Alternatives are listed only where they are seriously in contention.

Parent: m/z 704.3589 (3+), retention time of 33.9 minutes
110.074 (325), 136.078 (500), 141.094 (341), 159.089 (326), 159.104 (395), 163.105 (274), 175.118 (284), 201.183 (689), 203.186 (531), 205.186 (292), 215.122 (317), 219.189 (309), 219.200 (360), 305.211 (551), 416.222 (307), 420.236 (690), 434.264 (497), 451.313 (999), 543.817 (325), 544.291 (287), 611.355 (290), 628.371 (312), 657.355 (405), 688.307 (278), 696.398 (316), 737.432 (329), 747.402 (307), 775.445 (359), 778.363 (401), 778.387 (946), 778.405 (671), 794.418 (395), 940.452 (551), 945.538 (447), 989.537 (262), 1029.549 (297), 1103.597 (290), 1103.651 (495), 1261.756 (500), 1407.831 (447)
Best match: (+304.21)-YLDEDTIYHLQPSGR - 0.99
Modified residues: an iTRAQ 8-plex tag on the N-terminus
Chemical formula: C87[13C]7H143N24[15N]O30
Precursor error: -4.2 ppm
Intensity explained: 23%
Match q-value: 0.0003
Source protein: S-adenosylmethionine synthase (MAT2A, A0ABI7W1K2)
Protein positions: 235-249
Organism: Felis catus
Observed mass: 2110.055 Da
Order not shown by the fragments: Y1-D3, E4-D5, T6-Y8, P12-G14
Explained peaks:
  305.211 cleaved tag
  940.452 b5
  136.078 immonium Y
  657.355 y6
  794.418 y7
  110.074 immonium H
  696.398 b3
  416.222 y4
  544.291 y5
  175.118 y1

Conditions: Sample: Felis catus. The proteins were cleaved with trypsin. The data come from TripleTOF 5600.